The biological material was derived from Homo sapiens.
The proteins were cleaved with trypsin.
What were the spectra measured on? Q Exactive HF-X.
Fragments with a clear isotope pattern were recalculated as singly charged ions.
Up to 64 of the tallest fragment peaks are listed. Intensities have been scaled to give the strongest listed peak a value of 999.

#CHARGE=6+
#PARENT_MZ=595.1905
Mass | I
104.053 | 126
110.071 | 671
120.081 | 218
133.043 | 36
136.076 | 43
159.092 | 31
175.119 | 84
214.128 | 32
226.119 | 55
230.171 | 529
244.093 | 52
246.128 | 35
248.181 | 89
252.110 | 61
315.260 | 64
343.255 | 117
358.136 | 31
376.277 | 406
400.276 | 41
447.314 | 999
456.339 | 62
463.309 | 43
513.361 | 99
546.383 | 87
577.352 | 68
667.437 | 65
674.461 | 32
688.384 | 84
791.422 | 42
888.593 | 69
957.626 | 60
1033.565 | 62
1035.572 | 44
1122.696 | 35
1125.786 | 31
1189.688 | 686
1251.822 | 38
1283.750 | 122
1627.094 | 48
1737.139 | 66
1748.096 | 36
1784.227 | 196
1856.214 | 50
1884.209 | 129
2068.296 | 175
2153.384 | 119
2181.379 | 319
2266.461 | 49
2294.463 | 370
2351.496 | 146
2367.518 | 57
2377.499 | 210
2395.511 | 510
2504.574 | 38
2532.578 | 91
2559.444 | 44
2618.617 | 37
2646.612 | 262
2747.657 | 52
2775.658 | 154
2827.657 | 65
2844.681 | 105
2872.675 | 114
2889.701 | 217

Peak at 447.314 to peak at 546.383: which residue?
Difference 99.069, in line with valine (V) (residue mass 99.068).

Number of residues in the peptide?
It has 25 residues.

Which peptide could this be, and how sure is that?
[TMT6plex]-ILGPGLNK[TMT6plex]AGK[TMT6plex]FPSLLTHNENMVAK[TMT6plex]
Chance of being right: 99%

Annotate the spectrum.
| m/z | ion |
|---|---|
| 104.05 | imm. M |
| 110.07 | imm. H |
| 120.08 | imm. F |
| 230.17 | whole tag |
| 244.09 | internal NE |
| 252.11 | internal HN |
| 315.26 | a1 |
| 343.26 | b1 |
| 358.14 | internal NEN |
| 376.28 | y1 |
| 447.31 | y2 |
| 456.34 | b2 |
| 513.36 | b3 |
| 546.38 | y3 |
| 667.44 | b5 |
| 1251.82 | b8 |
| 1737.14 | b11 |
| 1856.21 | a12 |
| 1884.21 | b12 |
| 2068.30 | b14 |
| 2153.38 | a15 |
| 2181.38 | b15 |
| 2266.46 | a16 |
| 2294.46 | b16 |
| 2367.52 | a17 |
| 2377.50 | b17-H2O |
| 2395.51 | b17 |
| 2504.57 | a18 |
| 2532.58 | b18 |
| 2618.62 | a19 |
| 2646.61 | b19 |
| 2747.66 | a20 |
| 2775.66 | b20 |
| 2872.68 | b21-NH3 |
| 2889.70 | b21 |

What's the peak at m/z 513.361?
Identity of m/z 513.361: b3 - the first 3 residues (ILG), charge 1+.

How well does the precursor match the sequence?
We calculate m/z 595.1904, so the error is +0.1 ppm.